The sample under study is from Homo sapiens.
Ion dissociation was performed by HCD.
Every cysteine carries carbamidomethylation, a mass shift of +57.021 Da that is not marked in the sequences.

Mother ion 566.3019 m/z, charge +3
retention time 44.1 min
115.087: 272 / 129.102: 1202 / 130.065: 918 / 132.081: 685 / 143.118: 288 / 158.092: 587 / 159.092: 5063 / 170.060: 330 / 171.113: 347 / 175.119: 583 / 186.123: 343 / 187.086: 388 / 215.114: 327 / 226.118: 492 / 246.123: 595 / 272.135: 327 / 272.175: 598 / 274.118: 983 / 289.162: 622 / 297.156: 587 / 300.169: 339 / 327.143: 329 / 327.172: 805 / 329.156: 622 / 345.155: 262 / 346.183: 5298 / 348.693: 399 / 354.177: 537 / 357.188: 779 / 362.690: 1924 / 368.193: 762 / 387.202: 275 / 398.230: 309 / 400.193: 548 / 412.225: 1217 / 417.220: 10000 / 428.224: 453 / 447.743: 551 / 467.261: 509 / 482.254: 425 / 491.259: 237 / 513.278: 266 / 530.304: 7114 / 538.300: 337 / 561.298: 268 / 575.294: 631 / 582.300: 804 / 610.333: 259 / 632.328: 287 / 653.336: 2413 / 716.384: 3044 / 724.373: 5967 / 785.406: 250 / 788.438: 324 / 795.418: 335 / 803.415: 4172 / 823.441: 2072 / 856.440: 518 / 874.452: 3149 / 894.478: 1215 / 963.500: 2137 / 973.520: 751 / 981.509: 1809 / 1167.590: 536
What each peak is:
ion	m/z
y5+	417.220
y6+	530.304
b9+	724.373
y4+	346.183
Imm-W	159.092
y8+	803.415
y9+	874.452
y7+	716.384
b8+	653.336
b12-H2O+	963.500
b10+	823.441
b9++	362.690
b12+	981.509
b10++	412.225
b11+	894.478
int(SW)	274.118
b8++	327.172
b7+	582.300
b5+	357.188
int(PQAA)	368.193
y10+	973.520
b13-H2O++	575.294
y4-NH3+	329.156
y3+	289.162
int(WL-CO)	272.175
int(SW-CO)	246.123
y1-NH3+	158.092
int(PQA)	297.156
y1+	175.119
b11++	447.743
y5-NH3+	400.193
b9-NH3++	354.177
b13+	1167.590
y9-H2O+	856.440
int(PQAAV)	467.261
int(PQ)	226.118
b12-H2O++	482.254
int(AV)	171.113
int(GK)	186.123
int(WL)	300.169
int(PQAAVA)	538.300
int(ASW-H2O)	327.143
y2-NH3+	215.114
y3-NH3+	272.135
int(AV-CO)	143.118
b14-NH3++	632.328
int(SWL)	387.202
y6-NH3+	513.278
int(ASW)	345.155
y8-H2O+	785.406
b12++	491.259
Plausible peptides:
- GGGGKPQAAVASWLAGGGR (confidence 99%)
Mods: none; Elemental formula: C73H117N25O22; Calculated monoisotopic mass: 1695.8805 Da; Matched intensity: 92%; Bonds covered: 12 of 18; Protein: Glucoside xylosyltransferase 1 (GXYLT1, Q4G148); Location: 36-54; Neutral mass: 1695.884 Da; Residues the ladder does not order: G1-K5, P6-Q7